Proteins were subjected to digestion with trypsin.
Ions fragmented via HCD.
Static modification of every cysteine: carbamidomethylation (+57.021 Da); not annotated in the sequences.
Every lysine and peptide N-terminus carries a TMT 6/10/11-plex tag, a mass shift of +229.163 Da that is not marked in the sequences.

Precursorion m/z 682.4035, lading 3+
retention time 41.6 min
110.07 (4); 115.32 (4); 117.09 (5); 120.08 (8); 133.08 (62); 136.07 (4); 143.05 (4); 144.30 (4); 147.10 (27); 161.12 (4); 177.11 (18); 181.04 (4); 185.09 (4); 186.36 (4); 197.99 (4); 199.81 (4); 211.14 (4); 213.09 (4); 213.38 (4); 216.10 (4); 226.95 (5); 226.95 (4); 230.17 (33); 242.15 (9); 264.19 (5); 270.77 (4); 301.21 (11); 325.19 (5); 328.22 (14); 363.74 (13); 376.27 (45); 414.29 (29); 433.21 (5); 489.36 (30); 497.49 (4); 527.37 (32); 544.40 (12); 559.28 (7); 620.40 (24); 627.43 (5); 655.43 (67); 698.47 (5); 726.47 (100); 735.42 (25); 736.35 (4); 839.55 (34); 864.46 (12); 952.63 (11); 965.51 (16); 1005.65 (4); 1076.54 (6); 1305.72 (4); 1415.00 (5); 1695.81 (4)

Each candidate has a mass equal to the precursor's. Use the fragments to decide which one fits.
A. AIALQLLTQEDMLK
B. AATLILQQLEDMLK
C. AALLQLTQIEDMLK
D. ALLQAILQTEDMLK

Option D: ALLQAILQTEDMLK.

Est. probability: 0.99
Fragment annotation: 726.47 [b5]; 655.43 [b4]; 376.27 [y1]; 839.55 [b6]; 230.17 [cleaved tag]; 527.37 [b3]; 489.36 [y2]; 414.29 [b2]; 735.42 [y4]; 620.40 [y3]; 965.51 [y6]; 864.46 [y5]; 301.21 [b1]; 952.63 [b7]; 242.15 [int. LQ]; 1076.54 [y7-NH3]; 698.47 [a5]; 627.43 [a4]